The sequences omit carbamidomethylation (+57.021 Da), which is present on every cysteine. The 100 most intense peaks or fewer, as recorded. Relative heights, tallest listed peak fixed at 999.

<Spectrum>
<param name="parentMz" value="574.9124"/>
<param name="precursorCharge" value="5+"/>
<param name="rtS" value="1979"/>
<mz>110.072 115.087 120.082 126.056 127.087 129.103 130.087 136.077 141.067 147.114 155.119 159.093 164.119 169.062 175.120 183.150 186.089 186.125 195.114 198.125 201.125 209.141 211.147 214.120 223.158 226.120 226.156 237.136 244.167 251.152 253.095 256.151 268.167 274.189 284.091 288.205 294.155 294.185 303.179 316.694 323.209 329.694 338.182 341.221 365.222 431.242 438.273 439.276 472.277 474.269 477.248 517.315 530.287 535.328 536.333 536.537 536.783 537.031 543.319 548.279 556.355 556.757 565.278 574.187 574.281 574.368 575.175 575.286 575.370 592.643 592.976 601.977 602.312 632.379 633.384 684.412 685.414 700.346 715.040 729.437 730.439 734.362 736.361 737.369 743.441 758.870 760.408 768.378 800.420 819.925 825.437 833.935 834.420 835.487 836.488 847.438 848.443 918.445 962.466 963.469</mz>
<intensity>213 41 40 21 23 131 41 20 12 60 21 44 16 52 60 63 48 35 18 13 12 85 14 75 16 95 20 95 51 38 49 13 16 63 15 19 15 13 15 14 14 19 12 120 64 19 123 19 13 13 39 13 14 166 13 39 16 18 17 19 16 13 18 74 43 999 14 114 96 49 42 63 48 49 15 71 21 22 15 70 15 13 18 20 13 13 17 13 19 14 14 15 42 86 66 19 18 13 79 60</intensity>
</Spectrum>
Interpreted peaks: 147.114 = y(1) +K, 244.167 = y(2) +P, 341.221 = y(3) +P, 438.273 = y(4) +P, 535.328 = y(5) +P, 268.167 = y(5)^2, 632.379 = y(6) +P, 316.694 = y(6)^2, 729.437 = y(7) +P, 365.222 = y(7)^2, 129.103 = y(1)-H2O, 130.087 = y(1)-NH3, 226.156 = y(2)-H2O, 323.209 = y(3)-H2O, 800.420 = b(15)-H2O^2, 294.185 = int PPV, 338.182 = int HIS, 110.072 = H immonium, 439.276 = y(4) iso1, 536.333 = y(5) iso1, 633.384 = y(6) iso1, 730.439 = y(7) iso1
Assignment: NQPPPPPVAERHISPRN(deam)GVPPPPPPPK (0.60); N(deam)QPPPPPVAERHISPRNGVPPPPPPPK (0.10); NQ(deam)PPPPPVAERHISPRNGVPPPPPPPK (0.10)
Same sequence; the site is what is uncertain.
Neutral mass: 2869.526 Da

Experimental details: Taxonomy: Homo sapiens. The fragmentation method was HCD.